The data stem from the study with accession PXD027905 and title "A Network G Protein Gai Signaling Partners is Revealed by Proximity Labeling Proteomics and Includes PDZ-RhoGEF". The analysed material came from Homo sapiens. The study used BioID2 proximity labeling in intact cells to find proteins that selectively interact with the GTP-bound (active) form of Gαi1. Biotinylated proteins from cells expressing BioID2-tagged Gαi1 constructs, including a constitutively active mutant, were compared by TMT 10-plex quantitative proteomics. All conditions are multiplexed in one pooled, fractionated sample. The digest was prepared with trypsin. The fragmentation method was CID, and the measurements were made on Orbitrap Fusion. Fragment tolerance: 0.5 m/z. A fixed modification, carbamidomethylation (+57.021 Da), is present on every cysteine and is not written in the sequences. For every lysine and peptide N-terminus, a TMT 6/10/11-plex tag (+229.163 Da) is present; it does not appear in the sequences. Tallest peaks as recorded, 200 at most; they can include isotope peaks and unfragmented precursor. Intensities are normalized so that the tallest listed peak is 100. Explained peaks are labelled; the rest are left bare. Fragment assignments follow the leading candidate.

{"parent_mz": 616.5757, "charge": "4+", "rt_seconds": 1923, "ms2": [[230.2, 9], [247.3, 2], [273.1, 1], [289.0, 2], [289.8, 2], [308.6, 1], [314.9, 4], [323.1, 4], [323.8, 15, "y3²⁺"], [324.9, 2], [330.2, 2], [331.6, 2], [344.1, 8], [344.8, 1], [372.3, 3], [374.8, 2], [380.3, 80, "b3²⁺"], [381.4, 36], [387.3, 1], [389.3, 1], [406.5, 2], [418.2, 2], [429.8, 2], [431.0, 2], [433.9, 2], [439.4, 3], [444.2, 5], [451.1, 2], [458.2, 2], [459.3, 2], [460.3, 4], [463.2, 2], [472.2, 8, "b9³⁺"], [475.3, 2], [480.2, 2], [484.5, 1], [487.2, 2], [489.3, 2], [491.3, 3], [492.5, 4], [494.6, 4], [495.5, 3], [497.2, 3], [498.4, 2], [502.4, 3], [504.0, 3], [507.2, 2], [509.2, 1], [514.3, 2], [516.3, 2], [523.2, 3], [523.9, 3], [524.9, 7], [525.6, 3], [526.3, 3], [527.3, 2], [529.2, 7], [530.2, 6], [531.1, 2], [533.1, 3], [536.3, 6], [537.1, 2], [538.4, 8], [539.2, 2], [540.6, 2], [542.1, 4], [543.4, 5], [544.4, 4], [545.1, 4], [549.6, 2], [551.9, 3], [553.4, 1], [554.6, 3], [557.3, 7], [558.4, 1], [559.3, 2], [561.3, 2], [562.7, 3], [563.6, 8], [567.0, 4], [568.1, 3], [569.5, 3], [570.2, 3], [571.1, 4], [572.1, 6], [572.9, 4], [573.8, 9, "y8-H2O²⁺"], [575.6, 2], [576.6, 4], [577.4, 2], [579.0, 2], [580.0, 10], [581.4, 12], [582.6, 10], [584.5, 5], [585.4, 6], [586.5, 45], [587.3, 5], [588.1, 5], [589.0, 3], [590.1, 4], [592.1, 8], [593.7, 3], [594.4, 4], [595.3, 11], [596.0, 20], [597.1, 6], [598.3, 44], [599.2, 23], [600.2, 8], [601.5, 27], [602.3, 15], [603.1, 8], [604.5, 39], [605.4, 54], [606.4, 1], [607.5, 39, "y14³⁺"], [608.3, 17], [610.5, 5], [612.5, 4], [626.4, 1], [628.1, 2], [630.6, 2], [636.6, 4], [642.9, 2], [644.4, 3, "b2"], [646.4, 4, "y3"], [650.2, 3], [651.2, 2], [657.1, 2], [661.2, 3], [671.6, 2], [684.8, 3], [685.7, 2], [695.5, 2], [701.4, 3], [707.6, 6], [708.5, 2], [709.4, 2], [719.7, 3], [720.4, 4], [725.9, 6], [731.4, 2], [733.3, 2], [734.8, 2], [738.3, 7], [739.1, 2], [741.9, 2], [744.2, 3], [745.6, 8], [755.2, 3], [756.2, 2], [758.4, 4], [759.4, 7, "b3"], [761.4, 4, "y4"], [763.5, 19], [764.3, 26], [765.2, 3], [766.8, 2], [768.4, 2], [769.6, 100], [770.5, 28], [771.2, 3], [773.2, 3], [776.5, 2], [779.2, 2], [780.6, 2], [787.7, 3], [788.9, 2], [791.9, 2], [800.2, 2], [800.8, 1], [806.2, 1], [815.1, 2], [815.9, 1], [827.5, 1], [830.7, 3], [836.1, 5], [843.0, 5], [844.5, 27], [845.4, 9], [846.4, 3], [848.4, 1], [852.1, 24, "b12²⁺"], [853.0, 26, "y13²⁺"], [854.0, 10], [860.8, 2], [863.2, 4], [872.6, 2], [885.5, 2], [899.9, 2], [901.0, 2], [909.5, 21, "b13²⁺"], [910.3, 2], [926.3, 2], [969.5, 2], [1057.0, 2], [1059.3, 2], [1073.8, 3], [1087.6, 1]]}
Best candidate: GKDQTSSHNSSDDKNR
Est. probability: 99%
Formula: C91[13C]12H170N29[15N]3O37; Calculated monoisotopic mass: 2462.2718 Da; Share of listed intensity explained: 18%; Backbone bonds with an ion: 5 of 15; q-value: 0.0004; From protein: Cytokine-like nuclear factor N-PAC (GLYR1, Q49A26); Measured neutral mass: 2462.274 Da; Stretches of unproven order: G1-K2, Q4-N9, S10-D12, K14-R16